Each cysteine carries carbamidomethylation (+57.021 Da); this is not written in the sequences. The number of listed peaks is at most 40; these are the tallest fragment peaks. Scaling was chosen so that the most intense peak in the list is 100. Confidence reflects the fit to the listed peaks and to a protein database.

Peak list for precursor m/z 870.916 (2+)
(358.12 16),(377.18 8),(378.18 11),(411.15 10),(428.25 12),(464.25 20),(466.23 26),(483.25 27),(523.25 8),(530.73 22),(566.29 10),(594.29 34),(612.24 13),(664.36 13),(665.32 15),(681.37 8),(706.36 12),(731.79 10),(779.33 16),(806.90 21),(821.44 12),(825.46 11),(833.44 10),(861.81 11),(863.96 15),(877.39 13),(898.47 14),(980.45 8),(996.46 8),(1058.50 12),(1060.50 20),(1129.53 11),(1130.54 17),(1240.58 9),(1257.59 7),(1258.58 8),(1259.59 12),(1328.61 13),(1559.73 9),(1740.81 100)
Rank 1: EPVSAQACFSSLYGPK
Est. probability: 90%
Modifications: only the fixed ones
Calculated monoisotopic mass: 1739.8189 Da
Matched intensity: 50%
Cleavages seen: 7 of 15
Precursor neutral mass: 1739.817 Da
Peak assignments:
y4 464.25
y6 664.36
y8 898.47
y9 1058.50
y10 1129.53
y11 1257.59
y12 1328.61
y11-17 1240.58
b5-18 466.23
b6-18 594.29
b7-18 665.32
b12-18 1259.59
prec 1740.81
internal PVSAQ 483.25

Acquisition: Cleavage enzyme: trypsin. Acquisition instrument: timsTOF Pro.